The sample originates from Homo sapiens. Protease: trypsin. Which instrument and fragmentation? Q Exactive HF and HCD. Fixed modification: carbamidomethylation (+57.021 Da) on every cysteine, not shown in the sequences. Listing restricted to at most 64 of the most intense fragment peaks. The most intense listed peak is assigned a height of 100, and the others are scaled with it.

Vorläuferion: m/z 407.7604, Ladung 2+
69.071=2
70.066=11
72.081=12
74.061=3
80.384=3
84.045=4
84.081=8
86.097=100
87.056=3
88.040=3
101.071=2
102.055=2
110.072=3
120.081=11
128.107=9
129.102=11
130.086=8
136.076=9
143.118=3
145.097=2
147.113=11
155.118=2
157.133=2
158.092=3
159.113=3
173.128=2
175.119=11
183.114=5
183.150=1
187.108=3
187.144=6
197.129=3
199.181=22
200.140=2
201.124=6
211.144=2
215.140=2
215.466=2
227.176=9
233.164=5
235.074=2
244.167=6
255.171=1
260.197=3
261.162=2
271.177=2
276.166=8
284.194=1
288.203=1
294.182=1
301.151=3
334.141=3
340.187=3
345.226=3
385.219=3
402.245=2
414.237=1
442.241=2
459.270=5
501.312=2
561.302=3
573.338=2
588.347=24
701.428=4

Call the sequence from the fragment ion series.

Precursor at m/z 407.7604 and 2+, hence neutral mass 813.506 Da.

Starting from water plus a proton (19.018), the y series reads from the C-terminus:
y1 175.119: +156.101 = R
y2 288.203: +113.084 = L/I
y3 402.245: +114.042 = N
y4 501.312: +99.067 = V
y5 588.347: +87.035 = S
y6 701.428: +113.081 = L/I
Subtract the last y ion from the whole peptide (MH+): 113.09 = L/I

The sequence assigned to this spectrum is LLSVNIR, and its computed mass is 813.507 Da. These steps cannot tell L from I.

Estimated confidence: very strong, 99%
Peak identities: 86.097 -> immonium L/I, 588.347 -> y5, 199.181 -> a2, 72.081 -> immonium V, 175.119 -> y1, 227.176 -> b2, 201.124 -> internal LS, 183.114 -> internal LS-H2O, 701.428 -> y6, 385.219 -> y3-NH3, 158.092 -> y1-NH3, 159.113 -> internal SV-CO, 301.151 -> internal SVN, 187.108 -> internal SV, 87.056 -> immonium N, 271.177 -> y2-NH3, 173.128 -> internal LS-CO, 501.312 -> y4, 402.245 -> y3, 288.203 -> y2, 414.237 -> internal LSVN